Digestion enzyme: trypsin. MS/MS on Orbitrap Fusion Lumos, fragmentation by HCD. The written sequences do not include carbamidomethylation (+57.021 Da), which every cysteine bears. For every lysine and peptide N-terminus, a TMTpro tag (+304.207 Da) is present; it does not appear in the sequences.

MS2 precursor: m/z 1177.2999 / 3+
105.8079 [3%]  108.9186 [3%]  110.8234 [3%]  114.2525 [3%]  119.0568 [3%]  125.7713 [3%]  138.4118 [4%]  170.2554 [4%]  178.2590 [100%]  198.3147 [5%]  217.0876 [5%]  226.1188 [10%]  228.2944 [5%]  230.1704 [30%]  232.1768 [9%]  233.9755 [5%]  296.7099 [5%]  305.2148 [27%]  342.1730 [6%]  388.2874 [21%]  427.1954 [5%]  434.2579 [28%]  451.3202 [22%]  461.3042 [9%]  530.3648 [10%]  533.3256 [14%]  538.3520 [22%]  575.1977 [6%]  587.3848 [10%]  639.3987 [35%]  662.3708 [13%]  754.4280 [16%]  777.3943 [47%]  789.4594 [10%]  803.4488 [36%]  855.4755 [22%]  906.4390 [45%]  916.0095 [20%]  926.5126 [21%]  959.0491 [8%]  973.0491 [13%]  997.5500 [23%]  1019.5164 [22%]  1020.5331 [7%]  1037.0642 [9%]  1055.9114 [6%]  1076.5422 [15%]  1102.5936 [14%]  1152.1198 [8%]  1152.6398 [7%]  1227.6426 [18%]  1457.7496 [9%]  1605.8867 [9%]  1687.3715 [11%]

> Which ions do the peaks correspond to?
451.32 → y1
538.35 → y2
639.40 → y3
754.43 → y4
855.48 → y5
926.51 → y6
997.55 → y7
1227.64 → y9
1457.75 → y11
434.26 → b1
533.33 → b2
662.37 → b3
777.39 → b4
906.44 → b5
1019.52 → b6
1076.54 → b7
1605.89 → b9
803.45 → b9(2+)
916.01 → b11(2+)
1037.06 → b13(2+)
1102.59 → b14(2+)
1152.12 → b15(2+)
226.12 → PQ internal
530.36 → PK internal
587.38 → GPK internal
305.21 → cleaved tag

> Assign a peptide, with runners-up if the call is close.
EVEDELGPKPQLEMVTEAATDTSK
Estimated probability: 0.99

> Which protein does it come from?
Lon protease homolog, mitochondrial (Lonp1, Q8CGK3), residues 234 to 257.

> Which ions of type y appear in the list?
y1, y2, y3, y4, y5, y6, y7, y9 and y11.

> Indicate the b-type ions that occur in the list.
b1, b2, b3, b4, b5, b6, b7, b9, b11, b13, b14 and b15.